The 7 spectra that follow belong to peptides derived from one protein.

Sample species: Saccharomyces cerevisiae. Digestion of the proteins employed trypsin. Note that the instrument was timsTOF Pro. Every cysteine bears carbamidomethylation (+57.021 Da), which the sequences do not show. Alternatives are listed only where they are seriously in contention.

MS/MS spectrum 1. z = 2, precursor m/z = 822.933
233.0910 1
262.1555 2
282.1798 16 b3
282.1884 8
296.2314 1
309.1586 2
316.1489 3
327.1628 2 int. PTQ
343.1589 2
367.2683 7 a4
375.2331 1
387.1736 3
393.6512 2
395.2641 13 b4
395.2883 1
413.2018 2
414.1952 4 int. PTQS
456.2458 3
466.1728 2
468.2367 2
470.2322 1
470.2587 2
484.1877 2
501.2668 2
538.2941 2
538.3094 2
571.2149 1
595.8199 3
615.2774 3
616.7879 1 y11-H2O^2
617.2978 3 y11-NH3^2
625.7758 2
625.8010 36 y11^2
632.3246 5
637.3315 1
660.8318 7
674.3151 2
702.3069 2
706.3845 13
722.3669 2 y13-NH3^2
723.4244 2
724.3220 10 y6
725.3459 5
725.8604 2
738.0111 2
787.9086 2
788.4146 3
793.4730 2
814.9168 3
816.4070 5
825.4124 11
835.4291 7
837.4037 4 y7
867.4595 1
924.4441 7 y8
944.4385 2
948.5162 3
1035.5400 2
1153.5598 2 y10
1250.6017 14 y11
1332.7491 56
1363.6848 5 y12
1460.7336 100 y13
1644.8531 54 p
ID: ALPIPTQSLGEYAER
Confidence: secure

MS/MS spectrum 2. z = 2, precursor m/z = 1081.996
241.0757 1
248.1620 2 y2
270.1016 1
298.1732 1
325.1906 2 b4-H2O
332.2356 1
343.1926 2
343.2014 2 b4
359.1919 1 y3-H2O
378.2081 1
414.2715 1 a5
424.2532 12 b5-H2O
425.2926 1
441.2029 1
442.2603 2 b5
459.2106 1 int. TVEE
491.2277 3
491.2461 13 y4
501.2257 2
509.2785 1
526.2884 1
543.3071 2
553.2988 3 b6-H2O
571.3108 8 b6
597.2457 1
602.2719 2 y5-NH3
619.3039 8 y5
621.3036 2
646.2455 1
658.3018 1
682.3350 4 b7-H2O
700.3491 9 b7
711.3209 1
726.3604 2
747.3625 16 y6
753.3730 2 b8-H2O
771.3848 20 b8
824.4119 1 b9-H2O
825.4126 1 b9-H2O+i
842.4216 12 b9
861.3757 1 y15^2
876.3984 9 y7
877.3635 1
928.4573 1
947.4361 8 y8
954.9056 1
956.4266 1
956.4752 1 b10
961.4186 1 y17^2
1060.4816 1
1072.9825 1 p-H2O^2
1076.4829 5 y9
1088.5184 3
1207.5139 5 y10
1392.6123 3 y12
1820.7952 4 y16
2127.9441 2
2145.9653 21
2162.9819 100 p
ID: GAITVEEAANMEAEQQNETK
Confidence: secure

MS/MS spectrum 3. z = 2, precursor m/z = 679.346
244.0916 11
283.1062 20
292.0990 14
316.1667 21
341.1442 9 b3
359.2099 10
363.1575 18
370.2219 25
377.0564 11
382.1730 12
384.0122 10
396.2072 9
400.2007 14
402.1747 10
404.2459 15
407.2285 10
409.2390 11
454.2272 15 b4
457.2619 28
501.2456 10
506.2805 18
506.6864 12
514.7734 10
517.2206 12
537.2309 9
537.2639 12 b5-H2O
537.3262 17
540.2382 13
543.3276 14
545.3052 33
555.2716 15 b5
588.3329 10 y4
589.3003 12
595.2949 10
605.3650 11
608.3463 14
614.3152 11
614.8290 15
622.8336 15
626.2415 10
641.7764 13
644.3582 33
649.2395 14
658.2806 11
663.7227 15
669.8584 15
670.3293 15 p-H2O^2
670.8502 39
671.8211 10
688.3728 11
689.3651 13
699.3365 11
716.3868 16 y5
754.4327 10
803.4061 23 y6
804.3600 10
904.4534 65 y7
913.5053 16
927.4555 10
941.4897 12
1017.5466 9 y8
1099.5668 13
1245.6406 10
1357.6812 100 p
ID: DPQLTSQWVQR
Confidence: secure

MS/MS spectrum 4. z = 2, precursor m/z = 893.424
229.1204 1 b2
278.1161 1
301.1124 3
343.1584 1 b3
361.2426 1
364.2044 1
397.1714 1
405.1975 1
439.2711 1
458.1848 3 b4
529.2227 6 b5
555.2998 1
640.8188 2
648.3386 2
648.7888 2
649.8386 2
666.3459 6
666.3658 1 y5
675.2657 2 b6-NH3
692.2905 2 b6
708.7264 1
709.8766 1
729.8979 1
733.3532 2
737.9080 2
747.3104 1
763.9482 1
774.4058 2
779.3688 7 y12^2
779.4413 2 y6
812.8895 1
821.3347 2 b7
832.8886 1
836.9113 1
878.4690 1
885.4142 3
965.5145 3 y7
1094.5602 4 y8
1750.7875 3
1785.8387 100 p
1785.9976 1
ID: DLNDAYEWLNNYKK
Confidence: secure

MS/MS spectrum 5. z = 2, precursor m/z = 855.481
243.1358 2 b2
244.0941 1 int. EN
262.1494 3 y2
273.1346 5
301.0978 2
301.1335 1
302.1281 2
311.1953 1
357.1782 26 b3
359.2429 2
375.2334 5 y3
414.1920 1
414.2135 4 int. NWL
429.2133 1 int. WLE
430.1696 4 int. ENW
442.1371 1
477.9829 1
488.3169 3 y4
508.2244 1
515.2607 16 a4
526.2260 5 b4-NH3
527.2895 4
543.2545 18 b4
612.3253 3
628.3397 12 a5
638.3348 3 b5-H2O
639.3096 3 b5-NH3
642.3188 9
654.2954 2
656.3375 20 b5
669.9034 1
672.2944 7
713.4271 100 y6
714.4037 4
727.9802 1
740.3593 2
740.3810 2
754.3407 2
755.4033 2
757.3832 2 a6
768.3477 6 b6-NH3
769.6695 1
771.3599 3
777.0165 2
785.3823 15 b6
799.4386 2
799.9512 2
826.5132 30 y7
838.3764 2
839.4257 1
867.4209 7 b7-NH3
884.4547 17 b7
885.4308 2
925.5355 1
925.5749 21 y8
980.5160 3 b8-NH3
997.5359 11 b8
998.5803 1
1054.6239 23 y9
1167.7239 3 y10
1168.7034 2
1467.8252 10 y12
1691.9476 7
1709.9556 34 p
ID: IENWLEVLPQLISR
Confidence: secure

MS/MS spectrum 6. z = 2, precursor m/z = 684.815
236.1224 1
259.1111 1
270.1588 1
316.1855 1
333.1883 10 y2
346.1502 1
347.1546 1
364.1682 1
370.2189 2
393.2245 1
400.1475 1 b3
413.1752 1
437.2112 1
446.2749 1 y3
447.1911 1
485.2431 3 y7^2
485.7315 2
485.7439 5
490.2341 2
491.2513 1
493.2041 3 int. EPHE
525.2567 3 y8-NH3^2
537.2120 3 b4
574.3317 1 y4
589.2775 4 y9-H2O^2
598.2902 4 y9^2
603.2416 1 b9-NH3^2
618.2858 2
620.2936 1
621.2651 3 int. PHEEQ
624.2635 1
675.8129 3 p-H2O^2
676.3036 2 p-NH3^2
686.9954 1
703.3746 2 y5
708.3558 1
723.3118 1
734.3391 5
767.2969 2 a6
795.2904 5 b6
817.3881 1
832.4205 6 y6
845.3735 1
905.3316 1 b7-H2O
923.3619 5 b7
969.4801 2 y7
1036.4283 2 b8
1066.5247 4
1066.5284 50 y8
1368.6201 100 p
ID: [Acetyl]-MEPHEEQIWK
Confidence: secure

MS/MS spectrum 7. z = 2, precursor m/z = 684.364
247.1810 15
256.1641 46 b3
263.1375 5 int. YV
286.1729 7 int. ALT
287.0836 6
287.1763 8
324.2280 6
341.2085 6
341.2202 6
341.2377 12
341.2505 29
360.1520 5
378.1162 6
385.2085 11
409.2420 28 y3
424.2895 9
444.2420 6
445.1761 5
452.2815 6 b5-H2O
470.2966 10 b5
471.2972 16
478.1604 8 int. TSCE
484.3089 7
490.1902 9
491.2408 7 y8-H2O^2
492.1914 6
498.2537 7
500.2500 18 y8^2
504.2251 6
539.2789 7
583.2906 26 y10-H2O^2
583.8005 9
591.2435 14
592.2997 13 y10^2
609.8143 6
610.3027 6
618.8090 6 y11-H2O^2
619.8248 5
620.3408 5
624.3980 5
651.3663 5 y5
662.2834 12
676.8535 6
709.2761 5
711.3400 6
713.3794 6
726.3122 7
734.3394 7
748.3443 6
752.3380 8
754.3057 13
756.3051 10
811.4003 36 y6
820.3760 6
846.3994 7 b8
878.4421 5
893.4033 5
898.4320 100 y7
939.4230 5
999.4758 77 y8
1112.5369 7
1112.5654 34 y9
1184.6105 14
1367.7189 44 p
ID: LAALTSCEIYVK
Confidence: secure

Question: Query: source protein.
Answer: Serine/threonine-protein kinase TOR1 (TOR1, P35169).